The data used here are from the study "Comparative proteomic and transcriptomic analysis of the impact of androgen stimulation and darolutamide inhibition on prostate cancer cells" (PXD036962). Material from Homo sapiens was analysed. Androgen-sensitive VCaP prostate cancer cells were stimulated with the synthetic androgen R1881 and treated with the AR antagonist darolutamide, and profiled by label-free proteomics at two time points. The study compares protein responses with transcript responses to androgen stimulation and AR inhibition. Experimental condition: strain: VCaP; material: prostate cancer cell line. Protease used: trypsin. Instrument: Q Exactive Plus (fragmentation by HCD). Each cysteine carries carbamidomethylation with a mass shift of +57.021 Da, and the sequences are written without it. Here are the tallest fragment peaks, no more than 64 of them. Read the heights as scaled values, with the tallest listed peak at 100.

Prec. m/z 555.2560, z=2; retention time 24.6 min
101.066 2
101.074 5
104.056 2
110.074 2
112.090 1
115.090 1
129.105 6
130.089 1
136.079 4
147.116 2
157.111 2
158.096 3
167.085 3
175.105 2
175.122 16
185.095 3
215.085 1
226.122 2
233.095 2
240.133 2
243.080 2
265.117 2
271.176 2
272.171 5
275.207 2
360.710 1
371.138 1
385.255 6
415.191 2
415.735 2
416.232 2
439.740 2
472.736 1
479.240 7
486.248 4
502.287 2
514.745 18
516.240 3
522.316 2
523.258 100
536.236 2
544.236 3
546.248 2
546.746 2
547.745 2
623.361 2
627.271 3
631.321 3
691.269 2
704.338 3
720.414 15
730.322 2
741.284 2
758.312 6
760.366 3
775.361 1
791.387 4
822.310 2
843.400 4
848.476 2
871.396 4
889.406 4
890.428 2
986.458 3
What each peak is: 175.122 -> y1+ +R, 415.191 -> b3+ +REE, 544.236 -> b4+ +E, 691.269 -> b5+ +M(ox), 822.310 -> b6+ +M, 158.096 -> y1-NH3+, 271.176 -> y2-NH3+, 631.321 -> y5-CH4SO+, 760.366 -> y6-CH4SO+, 889.406 -> y7-CH4SO+, 627.271 -> b5-CH4SO+, 758.312 -> b6-CH4SO+, 871.396 -> b7-CH4SO+, 516.240 -> a4+, 523.258 -> parent-CH4SO++, 546.248 -> parent-H2O++, 546.746 -> parent-NH3++
Assignment: REEEM(ox)MIR
Estimated confidence: 85%
Mods: oxidation on M5 | Calculated monoisotopic mass: 1108.5005 Da | Mass error: -2.8 ppm | Protein: Splicing factor, proline- and glutamine-rich (SFPQ, P23246) | Protein positions: 574-581 | Taxon: Homo sapiens | Order taken from the database: R1-E3